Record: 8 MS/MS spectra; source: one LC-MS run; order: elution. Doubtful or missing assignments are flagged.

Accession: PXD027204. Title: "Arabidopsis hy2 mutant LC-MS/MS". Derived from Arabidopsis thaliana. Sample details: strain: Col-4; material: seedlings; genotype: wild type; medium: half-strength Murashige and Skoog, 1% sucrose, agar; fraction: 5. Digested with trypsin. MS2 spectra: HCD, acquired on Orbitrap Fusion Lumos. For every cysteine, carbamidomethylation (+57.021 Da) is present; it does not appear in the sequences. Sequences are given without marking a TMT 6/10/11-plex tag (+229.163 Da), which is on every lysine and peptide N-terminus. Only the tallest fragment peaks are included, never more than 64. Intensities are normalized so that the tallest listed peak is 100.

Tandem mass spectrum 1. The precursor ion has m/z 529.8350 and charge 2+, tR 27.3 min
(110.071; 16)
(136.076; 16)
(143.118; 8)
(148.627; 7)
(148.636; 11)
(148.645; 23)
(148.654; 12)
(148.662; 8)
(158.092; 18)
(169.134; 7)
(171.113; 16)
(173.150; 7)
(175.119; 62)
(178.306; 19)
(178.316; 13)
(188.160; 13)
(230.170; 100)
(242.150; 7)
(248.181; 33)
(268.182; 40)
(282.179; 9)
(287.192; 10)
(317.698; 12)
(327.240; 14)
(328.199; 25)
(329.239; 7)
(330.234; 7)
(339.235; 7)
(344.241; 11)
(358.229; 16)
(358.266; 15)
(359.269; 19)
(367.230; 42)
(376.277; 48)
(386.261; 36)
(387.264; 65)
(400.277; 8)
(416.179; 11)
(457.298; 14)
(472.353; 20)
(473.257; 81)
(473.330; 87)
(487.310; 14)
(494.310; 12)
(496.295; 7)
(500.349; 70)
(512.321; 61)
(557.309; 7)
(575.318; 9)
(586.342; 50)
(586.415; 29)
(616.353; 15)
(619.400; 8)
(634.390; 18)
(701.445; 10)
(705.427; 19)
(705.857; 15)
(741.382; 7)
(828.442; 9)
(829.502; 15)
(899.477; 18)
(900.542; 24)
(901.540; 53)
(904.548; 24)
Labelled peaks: no ion series assigned
Putative peptide: none found

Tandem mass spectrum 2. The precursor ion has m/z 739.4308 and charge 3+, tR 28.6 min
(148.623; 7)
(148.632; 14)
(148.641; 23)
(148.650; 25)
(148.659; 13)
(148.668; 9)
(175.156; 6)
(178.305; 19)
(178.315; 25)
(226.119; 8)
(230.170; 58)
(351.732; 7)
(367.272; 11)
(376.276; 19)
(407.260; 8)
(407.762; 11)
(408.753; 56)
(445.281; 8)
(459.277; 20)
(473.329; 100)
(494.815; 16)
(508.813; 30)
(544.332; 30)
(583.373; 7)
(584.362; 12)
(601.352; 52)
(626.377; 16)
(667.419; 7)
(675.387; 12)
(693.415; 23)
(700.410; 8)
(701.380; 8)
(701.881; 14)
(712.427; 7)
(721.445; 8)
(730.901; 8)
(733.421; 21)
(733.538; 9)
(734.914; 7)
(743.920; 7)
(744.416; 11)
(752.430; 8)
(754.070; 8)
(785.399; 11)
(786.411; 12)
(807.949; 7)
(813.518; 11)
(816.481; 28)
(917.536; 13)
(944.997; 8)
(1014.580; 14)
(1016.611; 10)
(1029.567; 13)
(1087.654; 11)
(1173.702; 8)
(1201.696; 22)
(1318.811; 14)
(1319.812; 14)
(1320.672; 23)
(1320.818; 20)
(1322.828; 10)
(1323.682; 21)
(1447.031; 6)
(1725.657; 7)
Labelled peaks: no ion series assigned
Putative peptide: unidentified

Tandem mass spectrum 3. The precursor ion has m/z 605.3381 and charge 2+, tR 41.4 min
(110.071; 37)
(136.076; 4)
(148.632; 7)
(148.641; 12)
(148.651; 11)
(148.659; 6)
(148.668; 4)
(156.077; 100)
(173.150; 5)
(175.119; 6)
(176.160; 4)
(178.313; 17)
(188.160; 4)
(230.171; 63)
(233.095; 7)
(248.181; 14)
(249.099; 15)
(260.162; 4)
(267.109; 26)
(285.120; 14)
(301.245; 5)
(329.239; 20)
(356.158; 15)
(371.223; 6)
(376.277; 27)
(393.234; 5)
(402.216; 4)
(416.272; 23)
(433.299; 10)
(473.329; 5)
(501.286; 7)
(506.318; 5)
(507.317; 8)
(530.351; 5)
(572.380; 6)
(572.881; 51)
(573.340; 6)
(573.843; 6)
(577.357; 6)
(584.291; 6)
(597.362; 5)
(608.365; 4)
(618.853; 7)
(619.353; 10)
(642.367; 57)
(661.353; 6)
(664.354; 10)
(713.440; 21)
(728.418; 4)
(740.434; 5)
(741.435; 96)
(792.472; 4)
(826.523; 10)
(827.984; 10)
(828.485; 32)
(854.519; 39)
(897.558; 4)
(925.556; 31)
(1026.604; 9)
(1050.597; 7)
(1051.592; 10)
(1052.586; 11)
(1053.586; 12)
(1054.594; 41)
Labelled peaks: no ion series assigned
Putative peptide: no confident match

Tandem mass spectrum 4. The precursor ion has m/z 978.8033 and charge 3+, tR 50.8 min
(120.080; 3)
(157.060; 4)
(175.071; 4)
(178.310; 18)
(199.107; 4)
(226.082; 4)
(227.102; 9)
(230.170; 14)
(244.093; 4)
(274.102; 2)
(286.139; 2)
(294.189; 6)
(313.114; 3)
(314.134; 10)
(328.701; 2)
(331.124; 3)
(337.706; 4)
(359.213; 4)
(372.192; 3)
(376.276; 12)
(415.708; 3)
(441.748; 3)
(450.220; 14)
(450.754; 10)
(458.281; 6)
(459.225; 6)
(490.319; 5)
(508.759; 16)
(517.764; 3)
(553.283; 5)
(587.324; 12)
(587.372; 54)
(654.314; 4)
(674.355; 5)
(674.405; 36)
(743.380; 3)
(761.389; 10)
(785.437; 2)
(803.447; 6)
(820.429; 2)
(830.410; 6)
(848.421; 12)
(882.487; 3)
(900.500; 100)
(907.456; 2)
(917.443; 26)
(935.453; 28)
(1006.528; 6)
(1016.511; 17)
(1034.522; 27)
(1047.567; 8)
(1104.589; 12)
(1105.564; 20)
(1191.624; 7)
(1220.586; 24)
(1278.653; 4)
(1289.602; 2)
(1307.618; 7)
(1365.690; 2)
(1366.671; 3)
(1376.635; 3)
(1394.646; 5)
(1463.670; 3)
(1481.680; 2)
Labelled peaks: no ion series assigned
Putative peptide: no reliable match
Several fragments fit a peptide of similar m/z: EVESSSSVADSSSSSSSGFPESPNK, charge 3, m/z 978.47; its peaks: y_1 376.276, b_2 458.281, y_2 490.319, b_3 587.324, y_3 587.372, b_4 674.355, y_4 674.405, b_5 761.389, y_5 803.447, b_6 848.421, y_6 900.500, b_7 935.453, b_8 1034.522, y_7 1047.567, y_8 1104.589, b_9 1105.564, y_9 1191.624, b_10 1220.586, y_10 1278.653, b_11 1307.618, y_11 1365.690, b_12 1394.646, b_13 1481.680

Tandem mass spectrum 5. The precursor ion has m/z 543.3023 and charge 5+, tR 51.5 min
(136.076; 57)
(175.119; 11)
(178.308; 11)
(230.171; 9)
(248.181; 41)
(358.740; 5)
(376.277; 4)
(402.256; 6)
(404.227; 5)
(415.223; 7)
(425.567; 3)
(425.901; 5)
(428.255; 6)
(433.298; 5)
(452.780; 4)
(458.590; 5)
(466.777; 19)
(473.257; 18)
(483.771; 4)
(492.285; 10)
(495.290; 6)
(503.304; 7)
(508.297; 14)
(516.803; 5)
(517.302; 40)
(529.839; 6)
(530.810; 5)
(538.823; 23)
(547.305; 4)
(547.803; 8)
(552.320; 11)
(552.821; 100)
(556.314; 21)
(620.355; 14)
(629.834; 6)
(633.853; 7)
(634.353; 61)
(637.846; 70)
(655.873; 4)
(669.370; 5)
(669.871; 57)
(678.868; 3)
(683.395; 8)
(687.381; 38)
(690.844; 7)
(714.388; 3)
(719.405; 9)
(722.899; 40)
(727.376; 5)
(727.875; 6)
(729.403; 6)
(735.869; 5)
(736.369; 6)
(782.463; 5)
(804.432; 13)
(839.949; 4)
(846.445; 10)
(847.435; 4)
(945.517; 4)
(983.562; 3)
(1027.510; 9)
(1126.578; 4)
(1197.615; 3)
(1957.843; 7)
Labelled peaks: no ion series assigned
Putative peptide: unidentified

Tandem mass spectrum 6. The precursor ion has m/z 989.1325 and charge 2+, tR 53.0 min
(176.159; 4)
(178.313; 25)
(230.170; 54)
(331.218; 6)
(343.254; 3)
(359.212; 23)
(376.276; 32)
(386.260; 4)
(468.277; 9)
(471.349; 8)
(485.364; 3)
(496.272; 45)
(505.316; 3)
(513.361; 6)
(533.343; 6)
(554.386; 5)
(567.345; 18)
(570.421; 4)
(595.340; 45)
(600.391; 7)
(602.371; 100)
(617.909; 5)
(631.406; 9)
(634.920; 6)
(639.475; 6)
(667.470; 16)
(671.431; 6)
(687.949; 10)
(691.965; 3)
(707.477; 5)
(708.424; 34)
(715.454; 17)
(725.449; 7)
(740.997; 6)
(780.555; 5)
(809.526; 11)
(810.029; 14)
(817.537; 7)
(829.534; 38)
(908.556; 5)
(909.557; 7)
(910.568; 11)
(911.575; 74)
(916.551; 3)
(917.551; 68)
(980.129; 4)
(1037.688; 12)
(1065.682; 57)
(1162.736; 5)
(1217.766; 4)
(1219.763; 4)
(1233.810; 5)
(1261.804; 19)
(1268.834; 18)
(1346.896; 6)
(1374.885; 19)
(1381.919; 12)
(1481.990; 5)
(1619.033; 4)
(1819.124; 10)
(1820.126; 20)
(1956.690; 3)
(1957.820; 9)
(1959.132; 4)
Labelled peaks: no ion series assigned
Putative peptide: no reliable match
Several fragments fit a peptide of similar m/z: EHVIKPVIPEK, charge 2, m/z 988.63; its peaks: y_1 376.276, b_2 496.272, y_2 505.316, b_3 595.340, y_3 602.371, b_4 708.424, y_4 715.454, y_6 911.575, b_5 1065.682, b_6 1162.736, b_7 1261.804, y_7 1268.834, b_8 1374.885, y_8 1381.919

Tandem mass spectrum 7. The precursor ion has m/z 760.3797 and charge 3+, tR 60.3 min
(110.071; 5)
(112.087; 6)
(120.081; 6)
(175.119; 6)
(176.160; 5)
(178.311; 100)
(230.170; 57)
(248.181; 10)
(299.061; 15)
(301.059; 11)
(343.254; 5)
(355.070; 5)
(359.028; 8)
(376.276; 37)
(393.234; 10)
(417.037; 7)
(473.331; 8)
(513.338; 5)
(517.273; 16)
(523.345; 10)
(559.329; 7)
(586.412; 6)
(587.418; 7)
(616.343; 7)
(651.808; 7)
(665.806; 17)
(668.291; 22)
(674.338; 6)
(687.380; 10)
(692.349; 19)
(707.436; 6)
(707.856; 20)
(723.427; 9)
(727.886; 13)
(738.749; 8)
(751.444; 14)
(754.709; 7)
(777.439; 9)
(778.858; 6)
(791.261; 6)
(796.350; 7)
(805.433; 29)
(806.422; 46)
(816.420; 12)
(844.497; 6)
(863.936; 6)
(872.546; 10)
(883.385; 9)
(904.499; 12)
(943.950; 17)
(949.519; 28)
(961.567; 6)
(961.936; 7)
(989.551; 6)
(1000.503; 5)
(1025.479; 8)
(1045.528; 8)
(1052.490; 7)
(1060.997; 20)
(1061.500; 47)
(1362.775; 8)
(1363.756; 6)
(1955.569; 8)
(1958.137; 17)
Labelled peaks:
230.170 tag ion
806.422 y_13^2
376.276 y_1
949.519 y_6
668.291 b_3
943.950 y_15^2
665.806 b_10^2
523.345 y_2
393.234 b_1
723.427 y_4
883.385 b_6
754.709 parent-NH3^3
796.350 b_5
863.936 y_14^2
778.858 b_12^2
112.087 R-NH3 immonium
120.081 F immonium
Putative peptide: YCDGASFSGRPEAEFK - very strong, 98%
Modifications: only the fixed ones | Formula: C95[13C]8H153N23[15N]2O31S | Cleavages seen: 9 of 15 | Order taken from the database: G4-A5, F7-R10, P11-E12, A13-E14

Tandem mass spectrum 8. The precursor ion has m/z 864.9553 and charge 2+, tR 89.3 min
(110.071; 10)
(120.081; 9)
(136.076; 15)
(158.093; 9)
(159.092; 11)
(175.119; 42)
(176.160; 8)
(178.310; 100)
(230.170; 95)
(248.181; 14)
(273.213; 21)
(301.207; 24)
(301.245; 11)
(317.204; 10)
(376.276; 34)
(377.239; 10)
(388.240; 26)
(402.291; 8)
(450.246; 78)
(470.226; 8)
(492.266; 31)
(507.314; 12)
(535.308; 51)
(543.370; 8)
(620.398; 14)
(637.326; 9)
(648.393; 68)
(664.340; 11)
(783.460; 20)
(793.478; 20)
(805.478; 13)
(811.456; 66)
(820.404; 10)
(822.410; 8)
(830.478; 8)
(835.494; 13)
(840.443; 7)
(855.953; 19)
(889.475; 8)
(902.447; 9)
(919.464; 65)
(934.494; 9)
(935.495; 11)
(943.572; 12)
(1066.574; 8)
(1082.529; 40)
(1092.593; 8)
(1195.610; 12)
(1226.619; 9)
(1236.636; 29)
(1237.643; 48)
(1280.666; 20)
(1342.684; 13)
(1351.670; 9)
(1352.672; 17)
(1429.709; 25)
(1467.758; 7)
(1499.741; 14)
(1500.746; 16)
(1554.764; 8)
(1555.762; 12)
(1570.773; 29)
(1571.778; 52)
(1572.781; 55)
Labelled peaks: no ion series assigned
Putative peptide: no confident match